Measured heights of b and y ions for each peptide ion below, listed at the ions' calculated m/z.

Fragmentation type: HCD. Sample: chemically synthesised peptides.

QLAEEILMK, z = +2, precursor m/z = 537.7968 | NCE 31
BEGIN PEAKS
147.113:999 (y1)
242.150:202 (b2)
278.153:421 (y2)
313.187:65 (b3)
317.186:12 (y5^2+)
381.707:3 (y6^2+)
391.237:486 (y3)
417.225:20 (y7^2+)
442.230:111 (b4)
473.768:30 (y8^2+)
504.321:143 (y4)
571.272:29 (b5)
633.364:517 (y5)
684.356:33 (b6)
762.407:557 (y6)
833.444:835 (y7)
928.481:7 (b8)
946.528:85 (y8)
END PEAKS

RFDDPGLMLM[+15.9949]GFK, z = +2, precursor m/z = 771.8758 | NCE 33
BEGIN PEAKS
147.113:238 (y1)
294.181:96 (y2)
304.177:17 (b2)
344.656:14 (b6^2+)
351.203:153 (y3)
401.198:18 (b7^2+)
419.204:169 (b3)
466.718:28 (b8^2+)
498.238:54 (y4)
534.231:999 (b4)
611.322:19 (y5)
688.305:52 (b6)
742.363:33 (y6)
801.389:208 (b7)
932.429:241 (b8)
1009.521:164 (y9)
1045.514:125 (b9)
1124.548:15 (y10)
1192.549:39 (b10)
1249.570:47 (b11)
1396.639:15 (b12)
END PEAKS

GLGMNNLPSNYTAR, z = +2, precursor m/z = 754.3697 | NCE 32
BEGIN PEAKS
171.113:46 (b2)
175.119:174 (y1)
228.134:162 (b3)
246.156:26 (y2)
347.204:25 (y3)
359.175:51 (b4)
461.243:11 (y8^2+)
473.218:20 (b5)
510.267:36 (y4)
575.286:2 (y10^2+)
587.261:25 (b6)
624.310:12 (y5)
700.345:27 (b7)
711.342:71 (y6)
725.859:6 (y13^2+)
808.395:999 (y7)
921.479:132 (y8)
1035.522:104 (y9)
1149.565:123 (y10)
1280.605:14 (y11)
1337.627:23 (y12)
END PEAKS

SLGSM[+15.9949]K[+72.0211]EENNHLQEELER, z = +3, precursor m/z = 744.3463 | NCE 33
BEGIN PEAKS
175.119:770 (y1)
201.123:651 (b2)
258.145:376 (b3)
417.246:295 (y3)
527.270:151 (y8^2+)
546.288:243 (y4)
675.331:132 (y5)
770.355:622 (y12^2+)
803.389:426 (y6)
870.413:999 (y13^2+)
916.473:440 (y7)
1015.958:354 (y16^2+)
1053.532:351 (y8)
1281.618:207 (y10)
END PEAKS

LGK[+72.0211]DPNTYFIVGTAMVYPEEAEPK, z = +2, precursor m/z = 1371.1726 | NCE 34
BEGIN PEAKS
147.113:197 (y1)
244.166:636 (y2)
444.245:278 (y4)
486.256:365 (b4)
799.383:999 (y7)
961.463:189 (b8)
962.447:996 (y8)
1192.555:242 (y10)
1421.662:211 (y13)
END PEAKS